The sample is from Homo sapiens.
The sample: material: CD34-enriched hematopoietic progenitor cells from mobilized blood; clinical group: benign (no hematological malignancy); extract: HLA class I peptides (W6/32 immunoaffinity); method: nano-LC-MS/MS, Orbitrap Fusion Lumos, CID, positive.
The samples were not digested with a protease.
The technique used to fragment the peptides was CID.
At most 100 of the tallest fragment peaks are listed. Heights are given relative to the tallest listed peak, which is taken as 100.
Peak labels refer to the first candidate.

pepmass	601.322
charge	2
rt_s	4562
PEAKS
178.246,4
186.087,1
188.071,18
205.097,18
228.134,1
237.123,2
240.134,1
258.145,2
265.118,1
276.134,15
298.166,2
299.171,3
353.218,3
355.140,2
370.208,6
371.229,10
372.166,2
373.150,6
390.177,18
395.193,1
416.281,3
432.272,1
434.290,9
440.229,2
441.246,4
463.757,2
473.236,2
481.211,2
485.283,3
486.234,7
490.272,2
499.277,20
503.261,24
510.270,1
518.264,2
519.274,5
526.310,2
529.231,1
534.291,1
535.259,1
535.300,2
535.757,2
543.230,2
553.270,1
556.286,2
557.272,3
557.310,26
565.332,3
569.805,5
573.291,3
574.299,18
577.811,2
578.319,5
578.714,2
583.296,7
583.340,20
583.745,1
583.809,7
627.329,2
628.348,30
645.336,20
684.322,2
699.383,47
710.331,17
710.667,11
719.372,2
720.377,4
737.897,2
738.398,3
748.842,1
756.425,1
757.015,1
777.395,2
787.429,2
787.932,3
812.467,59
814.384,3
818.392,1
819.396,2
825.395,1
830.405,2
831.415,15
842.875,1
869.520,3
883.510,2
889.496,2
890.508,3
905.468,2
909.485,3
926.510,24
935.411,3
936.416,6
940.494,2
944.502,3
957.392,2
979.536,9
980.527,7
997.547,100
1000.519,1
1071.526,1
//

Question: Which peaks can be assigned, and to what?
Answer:
mz,ion
997.547,b9
812.467,b7
699.383,b6
628.348,b5
557.310,b4
926.510,b8
503.261,y4
499.277,b9++
645.336,y6
574.299,y5
390.177,y3
205.097,y1
276.134,y2
831.415,y7
371.229,b3
979.536,b9-H2O
486.234,y4-NH3
980.527,b9-NH3
373.150,y3-NH3
370.208,int. AALN
557.272,y5-NH3
909.485,b8-NH3
944.502,y8
299.171,int. ALN
353.218,b3-H2O
814.384,y7-NH3
258.145,b2
490.272,b9-H2O++
372.166,y3-H2O
463.757,b8++
186.087,int. NA
240.134,b2-H2O
228.134,int. LN

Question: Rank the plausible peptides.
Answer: KELWAALNAW
Confidence in the match: firm, 99%

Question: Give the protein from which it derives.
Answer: Grancalcin (GCA, P28676), residues 115 to 124.